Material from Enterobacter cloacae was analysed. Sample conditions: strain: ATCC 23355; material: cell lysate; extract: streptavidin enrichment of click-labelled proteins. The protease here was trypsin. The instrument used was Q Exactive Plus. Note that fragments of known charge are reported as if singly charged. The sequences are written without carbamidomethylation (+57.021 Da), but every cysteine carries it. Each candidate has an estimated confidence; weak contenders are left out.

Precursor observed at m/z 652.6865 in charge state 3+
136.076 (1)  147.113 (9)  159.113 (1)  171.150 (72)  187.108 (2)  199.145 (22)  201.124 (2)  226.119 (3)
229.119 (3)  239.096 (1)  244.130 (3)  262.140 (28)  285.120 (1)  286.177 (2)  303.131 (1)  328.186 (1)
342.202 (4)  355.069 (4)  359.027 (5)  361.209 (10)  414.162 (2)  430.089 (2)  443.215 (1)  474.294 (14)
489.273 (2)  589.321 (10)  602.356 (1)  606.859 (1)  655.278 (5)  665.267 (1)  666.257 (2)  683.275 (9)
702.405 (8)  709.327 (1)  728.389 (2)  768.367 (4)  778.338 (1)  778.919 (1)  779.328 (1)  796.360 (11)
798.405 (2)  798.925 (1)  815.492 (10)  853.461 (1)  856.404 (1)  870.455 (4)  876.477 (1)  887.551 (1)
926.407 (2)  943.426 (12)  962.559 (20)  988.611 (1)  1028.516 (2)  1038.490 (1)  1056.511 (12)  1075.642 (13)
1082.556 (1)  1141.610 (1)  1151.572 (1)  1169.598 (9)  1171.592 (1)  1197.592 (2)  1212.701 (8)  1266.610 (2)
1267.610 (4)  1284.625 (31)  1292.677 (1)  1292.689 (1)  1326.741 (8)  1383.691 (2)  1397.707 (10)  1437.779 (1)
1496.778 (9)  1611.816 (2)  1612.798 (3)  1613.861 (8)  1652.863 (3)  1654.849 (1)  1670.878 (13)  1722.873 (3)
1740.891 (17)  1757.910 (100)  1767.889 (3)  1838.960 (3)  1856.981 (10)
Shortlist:
1. VVSGGTENHLFLLDLVDK, almost certain, 99%
Chemical formula: C88H142N22O28 | Error: +0.7 ppm | Matched intensity: 69% | Cleavages seen: 16 of 17 | Order taken from the database: T6-E7
Peak assignments: y1 147.113; int VS-CO 159.113; a2 171.150; int VS 187.108; b2 199.145; int LD-CO 201.124; int LD 229.119; y2-H2O 244.130; y2 262.140; b3 286.177; int SGGT 303.131; int DLV 328.186; int LLD 342.202; y3 361.209; int DLVD 443.215; y4 474.294; int FLLD 489.273; y5 589.321; y10 2+ 606.859; y6 702.405; y13 2+ 778.919; y14-NH3 2+ 798.925; y7 815.492; y16-H2O 2+ 870.455; y8 962.559; y9 1075.642; y10 1212.701; y11 1326.741; y12-H2O 1437.779; y14 1613.861; y15-H2O 1652.863; y15 1670.878; y16-NH3 1740.891; y16 1757.910; y17-H2O 1838.960; y17 1856.981